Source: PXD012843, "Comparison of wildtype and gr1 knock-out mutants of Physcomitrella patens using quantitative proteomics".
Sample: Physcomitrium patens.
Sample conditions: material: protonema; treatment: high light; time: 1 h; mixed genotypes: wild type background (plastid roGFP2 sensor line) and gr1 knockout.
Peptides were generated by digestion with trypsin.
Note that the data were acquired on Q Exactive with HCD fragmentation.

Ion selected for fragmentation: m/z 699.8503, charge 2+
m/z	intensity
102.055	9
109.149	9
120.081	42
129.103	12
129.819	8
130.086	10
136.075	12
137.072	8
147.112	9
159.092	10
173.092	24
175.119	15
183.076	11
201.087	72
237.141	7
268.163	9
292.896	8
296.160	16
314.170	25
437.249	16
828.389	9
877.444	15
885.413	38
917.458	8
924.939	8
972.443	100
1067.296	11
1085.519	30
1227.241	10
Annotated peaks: 175.12 is y1+ +R, 437.25 is y3+ +YV, 828.39 is y6+ +EFD, 885.41 is y7+ +G, 972.44 is y8+ +S, 1085.52 is y9+ +L, 201.09 is b2+ +EA, 314.17 is b3+ +L, 183.08 is b2-H2O+, 296.16 is b3-H2O+, 102.06 is a1+, 173.09 is a2+, 120.08 is imm. F, 136.08 is imm. Y
Likeliest peptide: EALLSGEFDYVR, 99%
Formula: C63H95N15O21
Calculated mass: 1397.6827 Da
Error: +2.4 ppm
Explained intensity: 75%
Cleavages seen: 7 of 11
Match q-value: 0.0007
Source protein: phosphoglycerate mutase (2,3-diphosphoglycerate-independent) (LOC112277448, A9TEP2)
Position in protein: 415-426
Taxon: Physcomitrium patens